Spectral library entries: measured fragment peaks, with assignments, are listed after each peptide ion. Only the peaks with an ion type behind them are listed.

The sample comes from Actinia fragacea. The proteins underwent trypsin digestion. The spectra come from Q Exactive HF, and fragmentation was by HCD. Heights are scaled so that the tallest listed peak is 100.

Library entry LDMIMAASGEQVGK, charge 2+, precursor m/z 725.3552
101.071 6 Q immonium
104.053 69 M immonium
129.102 14 y(1)-H2O
130.086 4 y(1)-NH3
147.112 7 y(1)
186.123 3 y(2)-H2O
187.071 3 internal GE
200.138 4 internal QV-CO
201.122 9 a(2)
204.133 17 y(2)
217.136 23 internal MI-CO
228.134 3 internal QV
229.117 40 b(2)
245.131 18 internal MI
247.073 8 internal DM
303.201 15 y(3)
315.128 5 internal GEQ
332.162 10 a(3)
342.146 6 b(3)-H2O
360.157 86 b(3)
402.160 6 internal SGEQ
414.232 6 y(4)-NH3
431.259 10 y(4)
445.246 12 a(4)
473.239 14 b(4)
491.195 10 internal DMIM
560.301 5 y(5)
617.322 18 y(6)
704.354 39 y(7)
775.391 49 y(8)
846.428 71 y(9)
977.467 100 y(10)
1090.552 17 y(11)
1221.598 6 y(12)
Conf.: confident, 99%

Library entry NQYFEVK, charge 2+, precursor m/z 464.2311
101.071 15 Q immonium
102.055 20 E immonium
120.081 87 F immonium
129.102 100 y(1)-H2O
130.086 42 y(1)-NH3
136.075 84 Y immonium
147.112 83 y(1)
226.081 21 b(2)-NH3
243.108 22 b(2)
246.180 60 y(2)
357.213 22 y(3)-H2O
375.221 16 y(3)
398.202 11 y(6)-H2O(2+)
440.177 23 internal YFE
522.290 65 y(4)
685.349 34 y(5)
Conf.: confident, 99%

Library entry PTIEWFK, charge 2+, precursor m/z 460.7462
102.055 13 E immonium
120.081 94 F immonium
129.102 53 y(1)-H2O
130.086 29 y(1)-NH3
147.112 62 y(1)
159.091 39 W immonium
171.112 53 a(2)
181.097 22 b(2)-H2O
187.143 29 internal TI-CO
199.107 32 b(2)
215.138 23 internal TI
294.179 53 y(2)
316.127 13 internal EW
344.181 28 internal TIE
429.210 11 internal IEW
480.259 54 y(3)
530.258 15 internal TIEW
591.289 12 y(4)-H2O
609.302 34 y(4)
722.385 32 y(5)
823.430 100 y(6)
Conf.: confident, 99%

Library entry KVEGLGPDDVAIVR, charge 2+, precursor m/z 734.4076
102.055 24 E immonium
175.118 20 y(1)
187.071 11 internal EG
211.143 11 b(2)-NH3
228.169 11 b(2)
499.319 14 a(5)
527.314 27 b(5)
557.374 29 y(5)
672.398 17 y(6)
725.406 16 precursor-H2O(2+)
725.895 16 precursor-NH3(2+)
884.477 43 y(8)
941.500 100 y(9)
1054.581 21 y(10)
1111.602 44 y(11)
1240.641 76 y(12)
1339.712 29 y(13)
Conf.: confident, 99%

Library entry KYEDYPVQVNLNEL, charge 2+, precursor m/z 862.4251
101.071 46 Q immonium
136.075 56 Y immonium
243.133 67 y(2)-H2O
375.186 30 y(3)
536.233 39 b(4)
584.302 66 y(5)-H2O
699.295 100 b(5)
895.411 82 b(7)
1023.467 79 b(8)
1122.536 80 b(9)
1236.584 57 b(10)
1349.664 35 b(11)
Conf.: confident, 99%

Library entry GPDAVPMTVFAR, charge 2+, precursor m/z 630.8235
120.080 6 F immonium
127.086 6 a(2)
143.117 2 internal AV-CO
155.081 5 b(2)
171.112 2 internal AV
175.118 5 y(1)
201.123 3 internal TV
213.086 6 internal PD
252.096 2 b(3)-H2O
270.107 17 b(3)
284.123 4 internal PDA
313.149 10 a(4)
341.144 21 b(4)
412.217 20 a(5)
422.202 3 b(5)-H2O
440.213 5 b(5)
593.337 2 y(5)
724.375 2 y(6)
804.406 3 y(7)-NH3
821.430 100 y(7)
920.498 9 y(8)
991.529 3 y(9)
1106.560 3 y(10)
Conf.: confident, 99%